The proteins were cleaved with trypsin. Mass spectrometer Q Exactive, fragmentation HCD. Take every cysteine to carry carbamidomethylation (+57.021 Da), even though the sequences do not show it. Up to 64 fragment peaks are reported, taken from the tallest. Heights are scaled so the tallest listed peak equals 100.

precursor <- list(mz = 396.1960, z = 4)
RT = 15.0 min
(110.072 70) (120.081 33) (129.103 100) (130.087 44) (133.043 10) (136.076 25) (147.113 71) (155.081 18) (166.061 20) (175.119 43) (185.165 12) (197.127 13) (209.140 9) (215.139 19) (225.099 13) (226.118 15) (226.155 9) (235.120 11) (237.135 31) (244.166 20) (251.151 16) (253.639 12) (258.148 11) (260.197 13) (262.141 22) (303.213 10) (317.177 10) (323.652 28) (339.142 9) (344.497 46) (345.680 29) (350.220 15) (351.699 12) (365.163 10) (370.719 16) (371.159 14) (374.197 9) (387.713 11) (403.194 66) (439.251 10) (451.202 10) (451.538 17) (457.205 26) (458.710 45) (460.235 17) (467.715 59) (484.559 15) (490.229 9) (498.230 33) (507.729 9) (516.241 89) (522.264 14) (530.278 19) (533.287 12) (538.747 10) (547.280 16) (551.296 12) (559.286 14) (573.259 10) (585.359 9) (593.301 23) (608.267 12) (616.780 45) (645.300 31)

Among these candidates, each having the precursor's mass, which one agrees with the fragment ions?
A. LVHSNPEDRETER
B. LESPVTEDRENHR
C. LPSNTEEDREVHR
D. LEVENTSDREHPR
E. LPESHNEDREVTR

LVHSNPEDRETER (A). b and y ions matched: 12 for A, 2 for B, 2 for C, 2 for D and 2 for E.

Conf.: 99%
Peak assignments:
m/z 175.119: y1
m/z 345.680: y5++
m/z 403.194: y6++
m/z 467.715: y7++
m/z 516.241: y8++
m/z 344.497: y8+++
m/z 573.259: y9++
m/z 616.780: y10++
m/z 457.205: y11+++
m/z 490.229: y12+++
m/z 350.220: b3
m/z 551.296: b5
m/z 458.710: y7-H2O++
m/z 507.729: y8-NH3++
m/z 608.267: y10-NH3++
m/z 533.287: b5-H2O
m/z 185.165: a2
m/z 209.140: VH-CO internal
m/z 225.099: HS internal
m/z 237.135: VH internal
m/z 339.142: HSN internal
m/z 498.230: PEDR internal
m/z 110.072: immonium H